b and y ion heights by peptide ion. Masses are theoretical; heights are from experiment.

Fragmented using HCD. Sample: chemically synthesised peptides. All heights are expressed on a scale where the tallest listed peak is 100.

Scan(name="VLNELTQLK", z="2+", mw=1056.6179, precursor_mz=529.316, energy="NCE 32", peak_list=[(147.113, 6, "y1"), (213.160, 38, "b2"), (260.197, 9, "y2"), (327.203, 7, "b3"), (388.255, 10, "y3"), (423.240, 2, "y7++"), (456.245, 3, "b4"), (479.782, 2, "y8++"), (489.303, 34, "y4"), (602.387, 29, "y5"), (731.430, 23, "y6"), (845.473, 100, "y7"), (958.557, 17, "y8")])

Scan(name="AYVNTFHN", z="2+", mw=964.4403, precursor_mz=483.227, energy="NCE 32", peak_list=[(133.061, 3, "y1"), (235.108, 80, "b2"), (270.120, 100, "y2"), (334.176, 5, "b3"), (366.177, 2, "y6++"), (417.188, 22, "y3"), (518.236, 24, "y4"), (632.279, 75, "y5"), (731.347, 75, "y6"), (894.410, 6, "y7")])

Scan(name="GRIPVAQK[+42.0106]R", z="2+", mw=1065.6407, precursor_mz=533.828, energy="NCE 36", peak_list=[(175.119, 26, "y1"), (214.130, 36, "b2"), (327.214, 13, "b3"), (345.224, 4, "y2"), (370.724, 23, "y6++"), (427.266, 3, "y7++"), (473.283, 4, "y3"), (523.335, 12, "b5"), (544.320, 20, "y4"), (594.372, 15, "b6"), (643.389, 10, "y5"), (722.431, 22, "b7"), (740.441, 100, "y6"), (853.525, 33, "y7"), (892.536, 7, "b8")])

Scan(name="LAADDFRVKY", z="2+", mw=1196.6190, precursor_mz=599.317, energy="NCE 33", peak_list=[(182.081, 23, "y1"), (185.128, 70, "b2"), (256.166, 8, "b3"), (310.176, 39, "y2"), (356.711, 3, "y5++"), (371.193, 4, "b4"), (409.245, 3, "y3"), (414.224, 4, "y6++"), (471.738, 7, "y7++"), (486.219, 3, "b5"), (507.256, 28, "y8++"), (508.780, 4, "b9++"), (542.775, 27, "y9++"), (565.346, 8, "y4"), (712.414, 58, "y5"), (789.389, 73, "b7"), (827.441, 34, "y6"), (888.457, 71, "b8"), (942.468, 44, "y7"), (1013.505, 100, "y8"), (1016.552, 8, "b9"), (1084.542, 45, "y9")])

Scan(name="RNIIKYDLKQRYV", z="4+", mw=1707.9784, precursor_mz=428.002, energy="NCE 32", peak_list=[(118.086, 2, "y1"), (271.151, 45, "b2"), (281.150, 4, "y2"), (347.206, 21, "y5++"), (384.235, 96, "b3"), (394.742, 11, "b6++"), (403.748, 47, "y6++"), (437.251, 16, "y3"), (452.256, 64, "b7++"), (461.261, 8, "y7++"), (476.953, 2, "b11+++"), (480.285, 2, "y11+++"), (497.319, 54, "b4"), (508.798, 4, "b8++"), (542.793, 20, "y8++"), (565.309, 100, "y4"), (572.846, 2, "b9++"), (606.840, 34, "y9++"), (625.414, 17, "b5"), (663.382, 4, "y10++"), (693.404, 24, "y5"), (788.478, 1, "b6"), (806.488, 9, "y6"), (903.505, 4, "b7"), (921.515, 11, "y7"), (1084.579, 9, "y8")])